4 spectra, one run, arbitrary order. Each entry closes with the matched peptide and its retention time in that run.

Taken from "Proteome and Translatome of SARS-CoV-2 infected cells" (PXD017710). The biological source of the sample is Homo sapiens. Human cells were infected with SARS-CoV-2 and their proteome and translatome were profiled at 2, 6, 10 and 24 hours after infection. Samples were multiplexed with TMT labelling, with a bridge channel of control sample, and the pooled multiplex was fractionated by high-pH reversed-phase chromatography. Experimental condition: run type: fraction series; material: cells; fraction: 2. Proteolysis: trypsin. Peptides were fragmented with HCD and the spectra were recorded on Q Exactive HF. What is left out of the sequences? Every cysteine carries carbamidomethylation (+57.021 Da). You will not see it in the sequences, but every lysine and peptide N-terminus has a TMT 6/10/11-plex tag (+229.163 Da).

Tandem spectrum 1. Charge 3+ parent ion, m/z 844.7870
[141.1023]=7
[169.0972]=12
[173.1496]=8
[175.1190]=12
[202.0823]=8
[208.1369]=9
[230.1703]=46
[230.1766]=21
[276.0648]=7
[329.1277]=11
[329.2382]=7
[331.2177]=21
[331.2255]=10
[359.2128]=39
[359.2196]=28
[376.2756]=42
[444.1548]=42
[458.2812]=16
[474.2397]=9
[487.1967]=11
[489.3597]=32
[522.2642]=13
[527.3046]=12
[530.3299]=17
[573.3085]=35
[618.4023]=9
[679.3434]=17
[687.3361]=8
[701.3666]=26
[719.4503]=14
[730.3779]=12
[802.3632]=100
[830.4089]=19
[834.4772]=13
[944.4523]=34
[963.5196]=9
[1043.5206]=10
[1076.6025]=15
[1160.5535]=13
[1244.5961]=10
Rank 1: VEN(deam)QENVSNLVIEDTELK (confident)
Labelled peaks: 230.17: tag ion; 329.24: b1; 376.28: y1; 458.28: b2; 489.36: y2; 573.31: b3; 618.40: y3; 701.37: b4; 719.45: y4; 830.41: b5; 834.48: y5; 944.45: b6; 963.52: y6; 1043.52: b7; 1076.60: y7; 1244.60: b9
Eluted at 111.8 min

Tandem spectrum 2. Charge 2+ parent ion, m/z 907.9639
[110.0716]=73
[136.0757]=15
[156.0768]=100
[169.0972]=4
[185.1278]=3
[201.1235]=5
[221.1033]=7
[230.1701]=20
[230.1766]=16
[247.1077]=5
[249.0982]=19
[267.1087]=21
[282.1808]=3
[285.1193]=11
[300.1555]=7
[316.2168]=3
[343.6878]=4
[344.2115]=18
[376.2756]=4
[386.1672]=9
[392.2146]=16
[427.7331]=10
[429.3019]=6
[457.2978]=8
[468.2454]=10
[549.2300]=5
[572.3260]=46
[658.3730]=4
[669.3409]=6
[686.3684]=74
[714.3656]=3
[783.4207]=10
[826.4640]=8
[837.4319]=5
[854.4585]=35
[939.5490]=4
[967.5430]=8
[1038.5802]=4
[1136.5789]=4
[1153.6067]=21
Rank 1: NIDNPALADIYTEH (confident)
Labelled peaks: 110.07: immonium H; 136.08: immonium Y; 156.08: y1; 169.10: internal PA; 185.13: internal AL; 230.17: tag ion; 267.11: y2-H2O; 282.18: internal PAL; 285.12: y2; 300.16: internal LAD; 316.22: a1; 344.21: b1; 386.17: y3; 429.30: a2; 457.30: b2; 468.25: internal PALAD; 549.23: y4; 572.33: b3; 658.37: a4; 669.34: b4-NH3; 686.37: b4; 783.42: b5; 826.46: a6; 837.43: b6-NH3; 854.46: b6; 939.55: a7; 967.54: b7; 1038.58: b8; 1136.58: b9-NH3; 1153.61: b9
Eluted at 84.4 min

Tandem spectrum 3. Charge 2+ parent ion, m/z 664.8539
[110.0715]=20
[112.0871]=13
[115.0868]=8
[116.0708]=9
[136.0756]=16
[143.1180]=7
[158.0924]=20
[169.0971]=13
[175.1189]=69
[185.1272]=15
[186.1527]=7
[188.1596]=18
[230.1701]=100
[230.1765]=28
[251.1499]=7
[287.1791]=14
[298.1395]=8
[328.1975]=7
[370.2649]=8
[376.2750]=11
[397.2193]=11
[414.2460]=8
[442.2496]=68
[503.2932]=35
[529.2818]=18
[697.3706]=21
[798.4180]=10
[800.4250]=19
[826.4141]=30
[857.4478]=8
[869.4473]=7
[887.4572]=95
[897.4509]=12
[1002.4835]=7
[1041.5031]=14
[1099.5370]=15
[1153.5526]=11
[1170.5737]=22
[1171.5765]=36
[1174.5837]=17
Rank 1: PDSPAEASGLR (confident)
Labelled peaks: 112.09: immonium R-NH3; 158.09: y1-NH3; 169.10: internal PA; 175.12: y1; 230.17: tag ion; 298.14: internal PAE; 328.20: y3-NH3; 414.25: y4-H2O; 442.25: b2; 503.29: y5; 529.28: b3; 697.37: b5; 798.42: a6; 800.43: y8; 826.41: b6; 869.45: y9-H2O; 887.46: y9; 897.45: b7; 1002.48: y10; 1041.50: b9
Eluted at 29.1 min

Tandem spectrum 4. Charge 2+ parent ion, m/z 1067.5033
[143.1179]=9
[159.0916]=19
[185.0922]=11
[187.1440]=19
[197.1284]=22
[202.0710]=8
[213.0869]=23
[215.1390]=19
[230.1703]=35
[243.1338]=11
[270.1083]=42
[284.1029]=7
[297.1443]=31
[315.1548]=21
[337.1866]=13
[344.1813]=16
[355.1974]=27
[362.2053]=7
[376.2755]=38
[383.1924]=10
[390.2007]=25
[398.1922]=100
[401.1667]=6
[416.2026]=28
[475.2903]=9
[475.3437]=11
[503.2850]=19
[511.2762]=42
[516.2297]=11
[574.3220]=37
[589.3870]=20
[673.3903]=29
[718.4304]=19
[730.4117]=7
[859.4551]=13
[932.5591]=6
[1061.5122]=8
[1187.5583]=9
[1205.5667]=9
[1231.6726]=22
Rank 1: CIAVGESDGSIWNPDGID (confident)
Labelled peaks: 159.09: immonium W; 230.17: tag ion; 270.11: internal PDG; 362.21: a1; 383.19: internal PDGI; 390.20: b1; 401.17: y4-H2O; 475.29: a2; 503.29: b2; 516.23: y5; 574.32: b3; 673.39: b4; 730.41: b5; 859.46: b6; 1061.51: b8; 1187.56: b10-H2O; 1205.57: b10
Eluted at 115.6 min